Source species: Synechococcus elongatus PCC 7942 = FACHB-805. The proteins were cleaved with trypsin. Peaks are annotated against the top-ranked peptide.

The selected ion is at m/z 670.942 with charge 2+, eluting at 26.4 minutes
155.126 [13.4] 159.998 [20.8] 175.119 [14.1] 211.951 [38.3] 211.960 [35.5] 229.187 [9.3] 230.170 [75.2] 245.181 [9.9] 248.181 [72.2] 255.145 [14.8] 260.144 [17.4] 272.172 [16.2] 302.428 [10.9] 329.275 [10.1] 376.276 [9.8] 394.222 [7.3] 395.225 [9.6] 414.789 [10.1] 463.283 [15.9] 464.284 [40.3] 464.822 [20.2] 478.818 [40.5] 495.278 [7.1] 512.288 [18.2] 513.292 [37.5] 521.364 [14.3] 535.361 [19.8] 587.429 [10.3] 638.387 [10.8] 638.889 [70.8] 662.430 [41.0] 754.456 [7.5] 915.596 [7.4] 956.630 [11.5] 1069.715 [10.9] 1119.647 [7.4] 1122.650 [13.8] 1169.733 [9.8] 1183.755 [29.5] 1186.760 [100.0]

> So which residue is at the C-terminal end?
R (arginine).

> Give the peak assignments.
230.17 tag ion
662.43 p-NH3²⁺
478.82 b4²⁺
535.36 b5²⁺
272.17 y2
255.15 y2-NH3
175.12 y1
956.63 b4
1069.72 b5
587.43 b1
754.46 y6

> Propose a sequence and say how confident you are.
1. [TMT6plex]-K[TMT6plex]LQQLPR (99%)

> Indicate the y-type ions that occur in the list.
y1, y2 and y6.

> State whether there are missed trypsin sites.
1 left uncut: after K1.

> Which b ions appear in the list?
b1, b4 and b5.

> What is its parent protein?
Small ribosomal subunit protein uS14 (rpsN, P52858, Synechococcus sp.), residues 46 to 52.